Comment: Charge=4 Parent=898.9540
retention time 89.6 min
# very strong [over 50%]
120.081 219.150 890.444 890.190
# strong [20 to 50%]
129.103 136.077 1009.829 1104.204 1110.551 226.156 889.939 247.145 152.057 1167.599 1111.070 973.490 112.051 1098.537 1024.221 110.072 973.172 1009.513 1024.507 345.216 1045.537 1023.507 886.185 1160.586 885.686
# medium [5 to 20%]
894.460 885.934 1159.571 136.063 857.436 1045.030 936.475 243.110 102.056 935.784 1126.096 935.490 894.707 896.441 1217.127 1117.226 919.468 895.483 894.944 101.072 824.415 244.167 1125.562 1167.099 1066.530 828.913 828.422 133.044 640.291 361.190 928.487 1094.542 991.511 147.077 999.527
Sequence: VTNRDIIC[Carbamidomethyl]QIAYARIEGDMIVC[Carbamidomethyl]AAYAHELPK via the M+2 peak (moderate, 80%) or VTN[Deamidated]RDIIC[Carbamidomethyl]QIAYARIEGDMIVC[Carbamidomethyl]AAYAHELPK via the M+1 peak (very weak, 10%)
Protein: Large ribosomal subunit protein uL18 (RPL5, P46777); Protein positions: 55-85; Taxon: Homo sapiens
Fragment annotation, taking the likeliest candidate: y2 at 244.167, y7 at 857.436, y8 at 928.487, y9 at 999.527, y10 at 1159.571, b18(2+) at 1045.030, b19(2+) at 1110.551, b20(2+) at 1167.099, y1-H2O at 129.103, y2-H2O at 226.156, y15-H2O(2+) at 828.913, immonium Q at 101.072, immonium E at 102.056, immonium H at 110.072, immonium C(cam) at 133.044, immonium Y at 136.077, b18(2+) iso1 at 1045.537, b20(2+) iso1 at 1167.599

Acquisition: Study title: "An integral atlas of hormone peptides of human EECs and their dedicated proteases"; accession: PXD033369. The sample analysed here came from Homo sapiens. Sample details: genotype: PCSK1 knockout. The enzyme used for digestion was trypsin. The instrument was Orbitrap Exploris 480.